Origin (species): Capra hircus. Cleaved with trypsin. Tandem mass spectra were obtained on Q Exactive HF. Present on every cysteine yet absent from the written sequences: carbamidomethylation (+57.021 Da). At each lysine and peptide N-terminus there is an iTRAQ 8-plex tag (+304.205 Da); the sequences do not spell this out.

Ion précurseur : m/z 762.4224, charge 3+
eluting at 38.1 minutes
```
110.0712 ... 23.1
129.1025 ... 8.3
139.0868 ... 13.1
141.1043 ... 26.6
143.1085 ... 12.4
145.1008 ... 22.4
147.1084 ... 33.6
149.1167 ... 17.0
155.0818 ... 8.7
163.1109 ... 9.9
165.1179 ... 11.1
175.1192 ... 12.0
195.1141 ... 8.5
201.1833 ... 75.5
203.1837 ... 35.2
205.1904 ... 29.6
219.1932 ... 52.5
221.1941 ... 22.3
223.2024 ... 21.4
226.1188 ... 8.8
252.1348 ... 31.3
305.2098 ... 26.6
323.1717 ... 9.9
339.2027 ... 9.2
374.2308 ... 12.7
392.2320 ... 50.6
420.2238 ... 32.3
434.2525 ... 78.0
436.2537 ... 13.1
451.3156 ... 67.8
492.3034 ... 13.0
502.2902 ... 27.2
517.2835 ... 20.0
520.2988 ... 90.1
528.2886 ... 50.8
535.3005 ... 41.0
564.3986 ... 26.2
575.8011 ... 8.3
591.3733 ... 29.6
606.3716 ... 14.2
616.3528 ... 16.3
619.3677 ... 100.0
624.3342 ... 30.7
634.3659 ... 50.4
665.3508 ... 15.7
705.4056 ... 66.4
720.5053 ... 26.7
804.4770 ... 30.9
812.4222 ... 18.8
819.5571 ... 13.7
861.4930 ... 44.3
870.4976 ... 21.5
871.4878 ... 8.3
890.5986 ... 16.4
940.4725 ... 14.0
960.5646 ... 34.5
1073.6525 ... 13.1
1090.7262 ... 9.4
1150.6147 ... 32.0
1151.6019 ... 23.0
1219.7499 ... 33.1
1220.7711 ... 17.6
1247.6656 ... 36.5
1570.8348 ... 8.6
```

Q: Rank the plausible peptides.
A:
1. SQVPPGPAPPLQFHPQGAR - 99%

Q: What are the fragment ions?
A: immonium H = 110.07, y1 = 175.12, internal GPA = 226.12, internal PPG = 252.13, intact tag = 305.21, internal PGPA = 323.17, internal PLQ = 339.20, internal PPGPA = 420.22, internal PPLQ = 436.25, a2 = 492.30, b2-H2O = 502.29, b2 = 520.30, y5 = 528.29, y10++ = 575.80, a3 = 591.37, b3 = 619.37, y11++ = 624.33, y6 = 665.35, y7 = 812.42, b6 = 870.50, y8 = 940.47, y10 = 1150.61, y11 = 1247.67

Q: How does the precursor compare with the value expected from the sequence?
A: Theoretical m/z 762.4201; mass error +3.1 ppm.

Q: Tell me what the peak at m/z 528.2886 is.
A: m/z 528.2886 represents y5, namely the last 5 residues (PQGAR), charge 1+.